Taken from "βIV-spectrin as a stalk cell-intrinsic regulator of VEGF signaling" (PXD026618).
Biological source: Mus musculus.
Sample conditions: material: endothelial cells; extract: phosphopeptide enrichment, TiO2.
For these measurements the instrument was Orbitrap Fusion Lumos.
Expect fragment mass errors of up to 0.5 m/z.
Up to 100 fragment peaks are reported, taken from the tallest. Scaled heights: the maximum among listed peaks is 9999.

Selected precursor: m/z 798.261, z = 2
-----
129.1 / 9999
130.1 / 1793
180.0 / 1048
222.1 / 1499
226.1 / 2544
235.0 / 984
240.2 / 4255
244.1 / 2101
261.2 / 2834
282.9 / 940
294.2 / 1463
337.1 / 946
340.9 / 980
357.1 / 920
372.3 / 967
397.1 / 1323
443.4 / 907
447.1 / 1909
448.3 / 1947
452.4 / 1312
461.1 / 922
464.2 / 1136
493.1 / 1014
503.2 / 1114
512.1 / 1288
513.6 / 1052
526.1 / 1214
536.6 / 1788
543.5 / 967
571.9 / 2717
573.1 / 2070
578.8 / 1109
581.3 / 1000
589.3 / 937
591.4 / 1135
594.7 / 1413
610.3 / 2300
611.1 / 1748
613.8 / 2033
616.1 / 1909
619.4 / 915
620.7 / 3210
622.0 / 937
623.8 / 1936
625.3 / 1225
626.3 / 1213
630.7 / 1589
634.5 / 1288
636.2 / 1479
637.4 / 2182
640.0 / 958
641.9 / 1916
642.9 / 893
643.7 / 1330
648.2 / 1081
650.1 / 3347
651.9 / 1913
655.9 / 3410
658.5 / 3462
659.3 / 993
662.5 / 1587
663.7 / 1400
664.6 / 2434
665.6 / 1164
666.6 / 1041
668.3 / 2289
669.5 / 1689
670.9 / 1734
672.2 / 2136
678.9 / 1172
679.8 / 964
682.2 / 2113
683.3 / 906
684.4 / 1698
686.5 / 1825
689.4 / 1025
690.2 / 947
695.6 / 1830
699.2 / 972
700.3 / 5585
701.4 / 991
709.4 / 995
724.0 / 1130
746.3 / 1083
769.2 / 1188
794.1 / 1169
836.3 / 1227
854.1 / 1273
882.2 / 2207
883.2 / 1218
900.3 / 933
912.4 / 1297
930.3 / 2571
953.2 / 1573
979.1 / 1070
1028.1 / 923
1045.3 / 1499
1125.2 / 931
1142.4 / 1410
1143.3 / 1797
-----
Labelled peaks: 261.2 -> y2 | 447.1 -> y4 | 637.4 -> b5 | 129.1 -> y1-H2O | 746.3 -> y7-H3PO4 | 1143.3 -> y10-H3PO4 | 620.7 -> y11-H3PO4++ | 240.2 -> b2-H2O | 769.2 -> b7-H3PO4
Plausible peptides:
1. EKPDS[+79.9663]DDS[+79.9663]DGENK: firm
Mods: phosphorylation on S5 and phosphorylation on S8
Calculated monoisotopic mass: 1594.5073 Da
Backbone bonds with an ion: 3 of 12
Taxon: Mus musculus
Precursor neutral mass: 1594.507 Da
Stretches of unproven order: E1-S5, D6-D9, G10-E11, N12-K13